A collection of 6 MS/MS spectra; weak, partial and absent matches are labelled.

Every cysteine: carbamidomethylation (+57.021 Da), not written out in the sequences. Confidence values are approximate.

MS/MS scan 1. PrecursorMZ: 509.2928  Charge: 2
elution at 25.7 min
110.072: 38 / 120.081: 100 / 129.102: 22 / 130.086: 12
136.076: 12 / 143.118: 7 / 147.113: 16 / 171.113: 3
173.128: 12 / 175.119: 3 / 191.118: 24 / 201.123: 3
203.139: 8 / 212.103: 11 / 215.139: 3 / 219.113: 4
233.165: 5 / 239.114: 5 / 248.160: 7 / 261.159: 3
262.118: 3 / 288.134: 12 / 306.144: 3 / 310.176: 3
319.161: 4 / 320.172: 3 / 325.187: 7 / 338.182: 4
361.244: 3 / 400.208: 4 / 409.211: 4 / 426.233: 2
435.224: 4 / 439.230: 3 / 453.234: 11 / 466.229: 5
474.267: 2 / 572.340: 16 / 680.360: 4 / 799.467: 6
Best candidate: AFGGIPNLTK
Assignment confidence: firm
From protein: Carboxypeptidase N subunit 2 (CPN2, A0A9L0SFU2)
Location: 111-120
Fragment annotation:
110.072: 38 unassigned / 120.081: 100 immonium F / 129.102: 22 y1-H2O / 130.086: 12 y1-NH3
136.076: 12 unassigned / 143.118: 7 int. GI-CO / 147.113: 16 y1 / 171.113: 3 int. GI
173.128: 12 unassigned / 175.119: 3 unassigned / 191.118: 24 a2 / 201.123: 3 unassigned
203.139: 8 unassigned / 212.103: 11 int. PN / 215.139: 3 int. LT / 219.113: 4 b2
233.165: 5 unassigned / 239.114: 5 unassigned / 248.160: 7 y2 / 261.159: 3 unassigned
262.118: 3 int. FGG / 288.134: 12 unassigned / 306.144: 3 unassigned / 310.176: 3 unassigned
319.161: 4 unassigned / 320.172: 3 unassigned / 325.187: 7 int. IPN / 338.182: 4 unassigned
361.244: 3 y3 / 400.208: 4 unassigned / 409.211: 4 unassigned / 426.233: 2 int. PNLT
435.224: 4 unassigned / 439.230: 3 unassigned / 453.234: 11 unassigned / 466.229: 5 unassigned
474.267: 2 unassigned / 572.340: 16 y5 / 680.360: 4 unassigned / 799.467: 6 y8
Looks chimeric with: SLHTLFGDK, charge 2, m/z 509.27; its peaks: b2 = 201.123; y3 = 319.161; b3 = 338.182; b4 = 439.230; y4 = 466.229; y6 = 680.360

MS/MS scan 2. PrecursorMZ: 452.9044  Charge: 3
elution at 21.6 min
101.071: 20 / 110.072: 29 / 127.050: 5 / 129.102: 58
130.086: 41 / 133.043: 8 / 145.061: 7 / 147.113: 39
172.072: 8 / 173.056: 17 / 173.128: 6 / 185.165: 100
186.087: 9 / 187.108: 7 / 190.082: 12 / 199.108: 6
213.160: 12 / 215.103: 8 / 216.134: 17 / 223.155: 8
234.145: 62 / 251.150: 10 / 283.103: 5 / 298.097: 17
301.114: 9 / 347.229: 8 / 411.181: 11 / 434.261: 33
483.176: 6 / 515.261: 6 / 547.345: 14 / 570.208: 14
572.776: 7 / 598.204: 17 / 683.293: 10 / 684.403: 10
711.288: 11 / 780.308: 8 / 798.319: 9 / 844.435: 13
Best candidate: LVDGQCHISLSK
Assignment confidence: firm
From protein: C4a anaphylatoxin (LOC100059239, A0A9L0R7H5)
Location: 305-316
Fragment annotation:
101.071: 20 immonium Q / 110.072: 29 immonium H / 127.050: 5 unassigned / 129.102: 58 y1-H2O
130.086: 41 y1-NH3 / 133.043: 8 immonium C(cam) / 145.061: 7 int. DG-CO / 147.113: 39 y1
172.072: 8 unassigned / 173.056: 17 int. DG / 173.128: 6 unassigned / 185.165: 100 a2
186.087: 9 int. GQ / 187.108: 7 int. VD-CO / 190.082: 12 unassigned / 199.108: 6 unassigned
213.160: 12 b2 / 215.103: 8 int. VD / 216.134: 17 y2-H2O / 223.155: 8 int. HI-CO
234.145: 62 y2 / 251.150: 10 int. HI / 283.103: 5 unassigned / 298.097: 17 int. CH
301.114: 9 int. DGQ / 347.229: 8 y3 / 411.181: 11 int. CHI / 434.261: 33 y4
483.176: 6 int. GQCH / 515.261: 6 y9 2+ / 547.345: 14 y5 / 570.208: 14 unassigned
572.776: 7 y10 2+ / 598.204: 17 unassigned / 683.293: 10 unassigned / 684.403: 10 y6
711.288: 11 unassigned / 780.308: 8 unassigned / 798.319: 9 unassigned / 844.435: 13 y7

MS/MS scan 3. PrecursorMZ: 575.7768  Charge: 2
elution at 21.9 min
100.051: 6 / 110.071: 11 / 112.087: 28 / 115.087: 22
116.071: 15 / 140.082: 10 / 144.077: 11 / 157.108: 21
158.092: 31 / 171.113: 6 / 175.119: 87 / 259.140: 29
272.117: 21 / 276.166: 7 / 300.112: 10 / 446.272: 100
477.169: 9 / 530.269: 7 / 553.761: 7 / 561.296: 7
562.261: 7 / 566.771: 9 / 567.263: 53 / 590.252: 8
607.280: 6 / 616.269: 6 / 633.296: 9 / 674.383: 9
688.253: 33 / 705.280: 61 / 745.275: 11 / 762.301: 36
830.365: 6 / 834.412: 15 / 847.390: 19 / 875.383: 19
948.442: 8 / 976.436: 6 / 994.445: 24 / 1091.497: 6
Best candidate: RCCLDGLTR
Assignment confidence: firm
From protein: C4a anaphylatoxin (LOC100059239, A0A9L0R7H5)
Location: 701-709
Fragment annotation:
100.051: 6 unassigned / 110.071: 11 unassigned / 112.087: 28 immonium R-NH3 / 115.087: 22 unassigned
116.071: 15 unassigned / 140.082: 10 unassigned / 144.077: 11 unassigned / 157.108: 21 y1-H2O
158.092: 31 y1-NH3 / 171.113: 6 int. GL / 175.119: 87 y1 / 259.140: 29 y2-NH3
272.117: 21 unassigned / 276.166: 7 y2 / 300.112: 10 b2-NH3 / 446.272: 100 y4
477.169: 9 b3 / 530.269: 7 unassigned / 553.761: 7 unassigned / 561.296: 7 y5
562.261: 7 a4 / 566.771: 9 p-H2O 2+ / 567.263: 53 p-NH3 2+ / 590.252: 8 b4
607.280: 6 unassigned / 616.269: 6 unassigned / 633.296: 9 unassigned / 674.383: 9 y6
688.253: 33 b5-NH3 / 705.280: 61 b5 / 745.275: 11 b6-NH3 / 762.301: 36 b6
830.365: 6 unassigned / 834.412: 15 y7 / 847.390: 19 a7 / 875.383: 19 b7
948.442: 8 a8 / 976.436: 6 b8 / 994.445: 24 y8 / 1091.497: 6 unassigned

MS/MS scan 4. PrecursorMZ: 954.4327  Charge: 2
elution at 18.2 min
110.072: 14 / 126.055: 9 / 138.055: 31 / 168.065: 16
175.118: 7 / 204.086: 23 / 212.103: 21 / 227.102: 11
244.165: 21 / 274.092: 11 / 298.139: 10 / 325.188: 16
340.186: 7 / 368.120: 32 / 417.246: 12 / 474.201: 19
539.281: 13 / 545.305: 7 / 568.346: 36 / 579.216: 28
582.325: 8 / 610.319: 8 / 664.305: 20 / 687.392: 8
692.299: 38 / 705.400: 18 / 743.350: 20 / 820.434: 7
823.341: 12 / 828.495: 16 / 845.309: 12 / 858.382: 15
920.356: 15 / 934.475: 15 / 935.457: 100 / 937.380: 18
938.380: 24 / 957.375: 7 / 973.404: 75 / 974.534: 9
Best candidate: unknown

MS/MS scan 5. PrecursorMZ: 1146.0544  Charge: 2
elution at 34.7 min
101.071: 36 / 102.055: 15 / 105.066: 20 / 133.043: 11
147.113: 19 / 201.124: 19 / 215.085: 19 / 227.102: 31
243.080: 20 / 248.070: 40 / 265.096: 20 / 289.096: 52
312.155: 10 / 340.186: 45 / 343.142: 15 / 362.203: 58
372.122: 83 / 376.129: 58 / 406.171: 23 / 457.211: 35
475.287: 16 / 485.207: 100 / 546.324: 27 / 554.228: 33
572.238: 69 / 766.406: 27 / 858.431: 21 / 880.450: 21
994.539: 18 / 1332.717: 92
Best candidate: no confident match

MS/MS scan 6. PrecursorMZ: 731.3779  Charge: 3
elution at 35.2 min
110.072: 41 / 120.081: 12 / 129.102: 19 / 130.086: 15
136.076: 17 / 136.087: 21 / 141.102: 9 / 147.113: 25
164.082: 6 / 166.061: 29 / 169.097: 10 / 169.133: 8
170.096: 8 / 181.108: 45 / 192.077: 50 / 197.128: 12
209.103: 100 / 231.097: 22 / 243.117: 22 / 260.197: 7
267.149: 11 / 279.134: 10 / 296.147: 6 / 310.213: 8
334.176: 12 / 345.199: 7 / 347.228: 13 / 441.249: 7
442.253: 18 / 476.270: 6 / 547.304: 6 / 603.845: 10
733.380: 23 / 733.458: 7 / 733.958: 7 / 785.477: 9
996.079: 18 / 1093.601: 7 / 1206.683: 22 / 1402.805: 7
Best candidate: none found

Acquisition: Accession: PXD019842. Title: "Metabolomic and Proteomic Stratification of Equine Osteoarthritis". Organism: Equus caballus. Synovial fluid treated with hyaluronidase and filtered; native or ProteoMiner-depleted; trypsin (plus Lys-C for depleted) digestion; nanoLC Q Exactive, 60, 90 or 120 min gradients. The peptides result from digestion with trypsin. Instrument | Q Exactive.